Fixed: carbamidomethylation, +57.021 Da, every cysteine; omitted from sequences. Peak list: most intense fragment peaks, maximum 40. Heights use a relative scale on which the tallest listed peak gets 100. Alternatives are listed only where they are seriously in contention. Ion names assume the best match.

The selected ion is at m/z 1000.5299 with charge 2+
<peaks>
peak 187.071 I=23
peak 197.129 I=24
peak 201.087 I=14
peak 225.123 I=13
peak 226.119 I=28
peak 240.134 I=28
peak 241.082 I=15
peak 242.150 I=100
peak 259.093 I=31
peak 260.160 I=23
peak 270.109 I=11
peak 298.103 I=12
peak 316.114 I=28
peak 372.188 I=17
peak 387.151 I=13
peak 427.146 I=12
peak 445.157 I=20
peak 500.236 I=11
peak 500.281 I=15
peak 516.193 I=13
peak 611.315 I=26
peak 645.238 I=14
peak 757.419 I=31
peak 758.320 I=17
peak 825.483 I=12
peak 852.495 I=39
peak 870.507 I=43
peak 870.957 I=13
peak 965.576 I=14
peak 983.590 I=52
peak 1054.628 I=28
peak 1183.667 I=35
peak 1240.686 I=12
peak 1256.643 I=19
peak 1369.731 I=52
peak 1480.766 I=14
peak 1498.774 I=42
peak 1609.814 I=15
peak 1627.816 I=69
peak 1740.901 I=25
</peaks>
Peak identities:
y2 260.160
b3 372.188
b4 500.281
b6 757.419
b7 870.507
b8 983.590
b9 1054.628
b10 1183.667
b11 1240.686
b12 1369.731
b13 1498.774
b14 1627.816
b15 1740.901
b15^2 870.957
y2-H2O 242.150
b2-H2O 226.119
b5-H2O 611.315
b7-H2O 852.495
b8-H2O 965.576
b13-H2O 1480.766
b14-H2O 1609.814
internal EG 187.071
internal AE 201.087
internal EE-H2O 241.082
internal EE 259.093
internal EGE-H2O 298.103
internal EGE 316.114
internal AEGE 387.151
internal EGEE 445.157
internal EELQ 500.236
Suggested sequence: DKQKEKIIAEGEEELQL 0.99
Mods: none
Calculated mass: 1999.0474 Da
Intensity explained: 84%
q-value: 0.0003

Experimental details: The biological material was derived from Caenorhabditis elegans. Sample conditions: strain: syp-4::ha(ie29); gfp::cosa-1(meIs8); genotype: HA-tagged SYP-4, GFP-tagged COSA-1; material: meiotic nuclei from germline; time: young adult (48 hours after L1); medium: peptone-enriched nematode growth medium with E. coli OP50; treatment: bait: anti-HA antibody (SYP-4::HA); extract: anti-HA immunoprecipitation, in-gel digestion. The enzyme used for digestion was chymotrypsin.